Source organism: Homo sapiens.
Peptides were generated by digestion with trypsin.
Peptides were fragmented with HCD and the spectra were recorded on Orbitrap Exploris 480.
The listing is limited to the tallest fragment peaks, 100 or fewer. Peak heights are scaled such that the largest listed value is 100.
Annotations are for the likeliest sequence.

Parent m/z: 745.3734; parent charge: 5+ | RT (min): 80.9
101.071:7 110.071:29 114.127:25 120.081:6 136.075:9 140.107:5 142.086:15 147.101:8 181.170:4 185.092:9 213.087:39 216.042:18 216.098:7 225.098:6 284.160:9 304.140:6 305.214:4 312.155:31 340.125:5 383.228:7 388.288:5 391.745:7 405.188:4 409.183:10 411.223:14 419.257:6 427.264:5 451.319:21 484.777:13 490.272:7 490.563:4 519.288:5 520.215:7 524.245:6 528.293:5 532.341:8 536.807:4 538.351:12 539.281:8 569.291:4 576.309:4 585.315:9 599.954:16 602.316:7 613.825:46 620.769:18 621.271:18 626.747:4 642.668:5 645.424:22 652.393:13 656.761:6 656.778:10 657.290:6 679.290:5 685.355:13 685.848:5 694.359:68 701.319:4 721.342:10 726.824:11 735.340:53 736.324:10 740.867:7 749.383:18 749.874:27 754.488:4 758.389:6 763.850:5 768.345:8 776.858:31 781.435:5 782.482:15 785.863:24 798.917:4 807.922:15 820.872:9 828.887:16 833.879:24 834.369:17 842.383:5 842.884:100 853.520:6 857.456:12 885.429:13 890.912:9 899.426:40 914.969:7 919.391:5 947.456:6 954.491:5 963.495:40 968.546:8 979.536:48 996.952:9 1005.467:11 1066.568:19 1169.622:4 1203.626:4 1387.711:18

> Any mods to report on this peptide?
Yes. What should be reported: a TMTpro tag on the N-terminus, phosphorylation on Y10 and a TMTpro tag on K28.

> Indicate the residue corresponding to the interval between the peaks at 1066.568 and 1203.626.
With a residue mass of 137.059, histidine (H) matches the gap of 137.058.

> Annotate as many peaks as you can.
842.884: b12^2+
694.359: y10^2+
735.340: b10^2+
979.536: y6
613.825: b9^2+
963.495: y15^2+
899.426: b13^2+
213.087: int PD
776.858: b11-H2O^2+
312.155: int PDV
110.071: Imm-H
749.874: y11-NH3^2+
833.879: b12-H2O^2+
785.863: b11^2+
645.424: b3
451.319: y1
1066.568: y7
1387.711: y10
216.042: Imm-Y(ph)
749.383: y11-H2O^2+
834.369: b12-NH3^2+
782.482: b4
807.922: y12^2+
411.223: int PDVV
652.393: y3
685.355: y10-H2O^2+
484.777: b6^2+
538.351: y2
857.456: y13^2+
1005.467: b15^2+
726.824: b10-NH3^2+
409.183: int PSHS
185.092: int PS
585.315: b8^2+
136.075: Imm-Y
996.952: b15-NH3^2+
890.912: b13-NH3^2+
532.341: b2
968.546: b6
539.281: int PDVVQ
391.745: b4^2+
383.228: b4-NH3^2+
490.272: y6^2+
602.316: y8^2+
216.098: int TN
101.071: Imm-Q
914.969: y14^2+
419.257: b1
758.389: y11^2+
225.098: int SH
853.520: b5
685.848: y10-NH3^2+
528.293: b7^2+
427.264: b5^2+
642.668: y15^3+
781.435: y4
954.491: y15-H2O^2+
519.288: b7-H2O^2+
798.917: y12-H2O^2+
754.488: a4
576.309: b8-H2O^2+
305.214: tag ion
1169.622: b8
1203.626: y8

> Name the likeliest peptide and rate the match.
(+304.21)-NLLHADSNGY(+79.97)TNLPDVVQPSHSPTENSK(+304.21)
Conf.: 99%

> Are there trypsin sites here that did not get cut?
None present.